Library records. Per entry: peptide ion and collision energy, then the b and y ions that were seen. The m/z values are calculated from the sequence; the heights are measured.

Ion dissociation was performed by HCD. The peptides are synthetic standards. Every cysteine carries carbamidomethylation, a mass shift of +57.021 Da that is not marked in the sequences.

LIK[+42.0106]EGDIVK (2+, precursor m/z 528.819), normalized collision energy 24
147.113=1100 (y1)
227.175=4500 (b2)
246.181=500 (y2)
359.265=600 (y3)
397.281=2700 (b3)
415.735=6099 (y7^2)
472.277=4399 (y8^2)
474.292=100 (y4)
526.324=500 (b4)
531.314=1700 (y5)
660.356=3301 (y6)
698.372=300 (b6)
811.456=300 (b7)
830.462=10000 (y7)
910.524=200 (b8)
943.546=500 (y8)

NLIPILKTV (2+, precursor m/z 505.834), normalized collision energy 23
219.134=100 (y2)
228.134=3601 (b2)
335.729=600 (y6^2)
341.218=4700 (b3)
347.229=300 (y3)
392.271=400 (y7^2)
460.313=200 (y4)
670.450=10000 (y6)
783.534=1400 (y7)

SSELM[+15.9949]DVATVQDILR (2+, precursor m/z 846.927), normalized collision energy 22
175.071=200 (b2)
175.119=1000 (y1)
288.203=1100 (y2)
304.114=1400 (b3)
401.287=500 (y3)
417.198=1300 (b4)
516.314=1400 (y4)
564.233=1600 (b5)
638.832=700 (y11^2)
644.373=4099 (y5)
679.260=1600 (b6)
695.374=2000 (y12^2)
743.441=2400 (y6)
759.895=700 (y13^2)
778.329=3899 (b7)
844.489=5498 (y7)
849.366=2100 (b8)
915.526=10000 (y8)
950.414=800 (b9)
1014.594=1500 (y9)
1049.482=800 (b10)
1129.621=3401 (y10)
1177.541=300 (b11)
1276.657=2600 (y11)
1292.568=200 (b12)
1389.741=400 (y12)
1405.651=300 (b13)
1518.736=400 (b14)

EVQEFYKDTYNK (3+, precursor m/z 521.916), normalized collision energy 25
147.113=441 (y1)
229.118=588 (b2)
261.156=441 (y2)
384.698=1617 (y6^2)
424.219=588 (y3)
466.230=3235 (y7^2)
525.267=1030 (y4)
539.764=5146 (y8^2)
604.285=10000 (y9^2)
640.294=1617 (y5)
668.314=7793 (y10^2)
717.849=588 (y11^2)
768.389=441 (y6)
931.452=294 (y7)
1078.520=147 (y8)